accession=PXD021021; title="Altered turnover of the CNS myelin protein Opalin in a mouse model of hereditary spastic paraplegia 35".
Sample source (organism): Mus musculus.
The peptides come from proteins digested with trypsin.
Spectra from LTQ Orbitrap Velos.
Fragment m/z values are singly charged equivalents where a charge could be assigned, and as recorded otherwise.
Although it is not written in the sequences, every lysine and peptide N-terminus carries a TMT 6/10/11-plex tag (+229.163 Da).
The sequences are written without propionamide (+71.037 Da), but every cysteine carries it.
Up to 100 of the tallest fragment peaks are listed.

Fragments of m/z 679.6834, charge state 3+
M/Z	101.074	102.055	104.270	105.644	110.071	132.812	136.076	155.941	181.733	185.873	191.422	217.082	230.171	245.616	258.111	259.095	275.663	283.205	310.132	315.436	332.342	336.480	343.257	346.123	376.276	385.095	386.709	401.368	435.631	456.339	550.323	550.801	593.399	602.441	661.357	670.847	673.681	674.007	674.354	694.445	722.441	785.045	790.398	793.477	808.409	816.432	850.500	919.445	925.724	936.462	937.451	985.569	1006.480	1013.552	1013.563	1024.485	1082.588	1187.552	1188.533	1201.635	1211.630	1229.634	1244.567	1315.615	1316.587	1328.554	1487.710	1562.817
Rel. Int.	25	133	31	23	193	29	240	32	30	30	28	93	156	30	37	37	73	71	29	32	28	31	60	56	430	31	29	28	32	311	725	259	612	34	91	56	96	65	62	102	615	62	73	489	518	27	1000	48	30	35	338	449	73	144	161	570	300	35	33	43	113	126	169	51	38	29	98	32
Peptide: IIHEAGYSEEECK
Posterior probability: 0.99
Alternatives: none in contention
Mods: only the fixed ones; Calculated monoisotopic mass: 2036.0290 Da; Precursor error: -0.3 ppm
Peak annotations:
- 102.055: immonium E
- 110.071: immonium H
- 136.076: immonium Y
- 217.082: int(SE)
- 230.171: whole tag
- 258.111: int(EAG)
- 259.095: int(EE)
- 275.663: y2^2
- 343.257: b1
- 346.123: int(SEE)
- 376.276: y1
- 456.339: b2
- 550.323: y2
- 550.801: b8^2
- 593.399: b3
- 661.357: y3-H2O
- 673.681: p-H2O^3
- 674.007: p-NH3^3
- 694.445: a4
- 722.441: b4
- 790.398: y4-H2O
- 793.477: b5
- 808.409: y4
- 850.500: b6
- 919.445: y5-H2O
- 937.451: y5
- 985.569: a7
- 1006.480: y6-H2O
- 1013.563: b7
- 1024.485: y6
- 1082.588: b8-H2O
- 1187.552: y7
- 1201.635: a9
- 1211.630: b9-H2O
- 1229.634: b9
- 1244.567: y8
- 1315.615: y9